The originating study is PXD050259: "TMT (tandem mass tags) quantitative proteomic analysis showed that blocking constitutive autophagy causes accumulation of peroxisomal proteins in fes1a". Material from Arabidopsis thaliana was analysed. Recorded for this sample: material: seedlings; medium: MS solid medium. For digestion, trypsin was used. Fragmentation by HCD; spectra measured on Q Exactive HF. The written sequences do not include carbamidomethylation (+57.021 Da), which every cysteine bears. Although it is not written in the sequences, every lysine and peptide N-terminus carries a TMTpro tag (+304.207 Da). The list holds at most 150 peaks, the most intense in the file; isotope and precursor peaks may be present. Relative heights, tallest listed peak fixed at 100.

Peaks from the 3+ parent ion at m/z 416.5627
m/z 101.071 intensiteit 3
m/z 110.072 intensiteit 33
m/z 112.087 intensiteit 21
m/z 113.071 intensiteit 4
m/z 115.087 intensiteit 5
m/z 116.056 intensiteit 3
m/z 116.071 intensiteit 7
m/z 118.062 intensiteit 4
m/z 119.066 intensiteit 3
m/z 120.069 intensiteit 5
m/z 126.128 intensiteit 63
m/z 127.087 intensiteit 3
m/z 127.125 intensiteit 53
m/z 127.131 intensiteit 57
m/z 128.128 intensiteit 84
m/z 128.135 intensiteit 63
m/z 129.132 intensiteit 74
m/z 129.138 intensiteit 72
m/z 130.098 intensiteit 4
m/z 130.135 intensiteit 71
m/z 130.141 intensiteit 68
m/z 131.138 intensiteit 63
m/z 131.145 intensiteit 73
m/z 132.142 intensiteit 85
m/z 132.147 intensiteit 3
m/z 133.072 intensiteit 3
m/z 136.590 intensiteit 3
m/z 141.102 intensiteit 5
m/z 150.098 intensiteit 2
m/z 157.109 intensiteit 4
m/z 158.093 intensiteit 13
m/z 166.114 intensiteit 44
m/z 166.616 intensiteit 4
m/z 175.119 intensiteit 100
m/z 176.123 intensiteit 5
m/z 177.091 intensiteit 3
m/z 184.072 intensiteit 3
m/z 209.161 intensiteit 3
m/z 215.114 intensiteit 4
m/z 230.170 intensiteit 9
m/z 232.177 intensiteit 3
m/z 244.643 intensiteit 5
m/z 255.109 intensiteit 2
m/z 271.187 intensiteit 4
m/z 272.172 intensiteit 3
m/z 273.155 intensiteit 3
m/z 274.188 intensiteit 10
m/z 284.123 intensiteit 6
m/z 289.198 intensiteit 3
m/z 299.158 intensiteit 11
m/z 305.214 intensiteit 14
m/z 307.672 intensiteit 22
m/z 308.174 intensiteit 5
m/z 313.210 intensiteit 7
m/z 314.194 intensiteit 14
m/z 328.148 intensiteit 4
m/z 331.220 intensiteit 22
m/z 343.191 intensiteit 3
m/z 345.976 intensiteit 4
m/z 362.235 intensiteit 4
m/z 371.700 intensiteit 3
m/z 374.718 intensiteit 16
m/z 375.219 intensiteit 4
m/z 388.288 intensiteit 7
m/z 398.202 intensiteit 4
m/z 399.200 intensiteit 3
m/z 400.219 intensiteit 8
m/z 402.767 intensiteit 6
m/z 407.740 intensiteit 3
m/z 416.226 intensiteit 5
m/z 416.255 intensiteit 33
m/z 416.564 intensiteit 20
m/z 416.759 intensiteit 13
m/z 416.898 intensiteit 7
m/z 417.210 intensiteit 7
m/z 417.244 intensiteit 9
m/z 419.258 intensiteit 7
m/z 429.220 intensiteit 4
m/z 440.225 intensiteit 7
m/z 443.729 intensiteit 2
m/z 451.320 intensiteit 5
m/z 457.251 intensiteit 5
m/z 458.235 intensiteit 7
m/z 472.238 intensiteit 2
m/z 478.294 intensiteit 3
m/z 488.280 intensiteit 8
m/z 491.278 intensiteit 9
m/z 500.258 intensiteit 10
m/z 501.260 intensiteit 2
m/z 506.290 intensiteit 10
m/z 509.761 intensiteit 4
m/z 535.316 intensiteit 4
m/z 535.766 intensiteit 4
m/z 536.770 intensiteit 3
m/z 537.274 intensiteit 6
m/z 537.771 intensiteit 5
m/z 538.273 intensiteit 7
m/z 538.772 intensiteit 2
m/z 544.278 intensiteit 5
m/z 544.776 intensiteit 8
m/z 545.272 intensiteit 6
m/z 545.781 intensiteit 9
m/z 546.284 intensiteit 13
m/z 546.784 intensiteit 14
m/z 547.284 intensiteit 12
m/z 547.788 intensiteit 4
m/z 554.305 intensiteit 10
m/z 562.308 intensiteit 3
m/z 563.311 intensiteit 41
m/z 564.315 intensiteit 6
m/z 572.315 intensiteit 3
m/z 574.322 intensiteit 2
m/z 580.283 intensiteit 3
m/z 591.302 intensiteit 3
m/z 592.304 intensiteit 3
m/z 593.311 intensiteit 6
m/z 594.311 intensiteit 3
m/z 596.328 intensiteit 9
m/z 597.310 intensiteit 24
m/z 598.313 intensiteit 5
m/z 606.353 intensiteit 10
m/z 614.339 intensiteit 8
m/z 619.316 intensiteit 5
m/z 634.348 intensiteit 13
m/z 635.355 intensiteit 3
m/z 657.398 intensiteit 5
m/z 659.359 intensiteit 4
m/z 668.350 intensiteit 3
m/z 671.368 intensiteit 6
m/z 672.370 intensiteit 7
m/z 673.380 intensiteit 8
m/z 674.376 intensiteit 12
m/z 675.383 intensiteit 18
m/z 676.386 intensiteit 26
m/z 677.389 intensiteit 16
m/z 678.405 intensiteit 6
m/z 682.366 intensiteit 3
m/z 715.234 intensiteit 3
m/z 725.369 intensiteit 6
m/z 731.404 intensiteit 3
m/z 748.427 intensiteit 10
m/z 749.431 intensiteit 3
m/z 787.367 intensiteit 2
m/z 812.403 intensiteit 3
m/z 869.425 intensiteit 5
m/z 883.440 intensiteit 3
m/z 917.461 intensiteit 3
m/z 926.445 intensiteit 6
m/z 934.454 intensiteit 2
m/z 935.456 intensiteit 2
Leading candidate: GGSGAPADRR, 0.99
Modified residues: only the fixed ones; Molecular formula: C44[13C]7H87N17[15N]2O17; Mass error: -3.2 ppm; Backbone bonds with an ion: 8 of 9; Precursor neutral mass: 1246.666 Da
What each peak is: 112.087 is imm(R-NH3) | 126.128 is tag reporter | 127.125 is tag reporter | 127.131 is tag reporter | 128.128 is tag reporter | 128.135 is tag reporter | 129.132 is tag reporter | 129.138 is tag reporter | 130.135 is tag reporter | 130.141 is tag reporter | 131.138 is tag reporter | 131.145 is tag reporter | 132.142 is tag reporter | 132.147 is tag reporter | 157.109 is y1-H2O+ | 158.093 is y1-NH3+ | 166.114 is y2++ | 166.616 is y2++ isotope | 175.119 is y1+ | 176.123 is y1+ isotope | 215.114 is y3-NH3++ | 284.123 is internal-PAD | 299.158 is y5-NH3++ | 305.214 is cleaved tag | 307.672 is y5++ | 308.174 is y5++ isotope | 313.210 is y2-H2O+ | 314.194 is y2-NH3+ | 331.220 is y2+ | 343.191 is y6++ | 362.235 is b1+ | 371.700 is y7++ | 416.564 is p+++ | 416.898 is p+++ isotope | 419.258 is b2+ | 429.220 is y3-NH3+ | 440.225 is internal-PADR | 443.729 is y9++ | 478.294 is a3+ | 488.280 is b3-H2O+ | 500.258 is y4-NH3+ | 501.260 is y4-NH3+ isotope | 506.290 is b3+ | 535.316 is a4+ | 563.311 is b4+ | 564.315 is b4+ isotope | 596.328 is y5-H2O+ | 597.310 is y5-NH3+ | 598.313 is y5-NH3+ isotope | 606.353 is a5+ | 614.339 is y5+ | 634.348 is b5+ | 635.355 is b5+ isotope | 668.350 is y6-NH3+ | 725.369 is y7-NH3+ | 731.404 is b6+ | 812.403 is y8-NH3+ | 869.425 is y9-NH3+ | 917.461 is b8+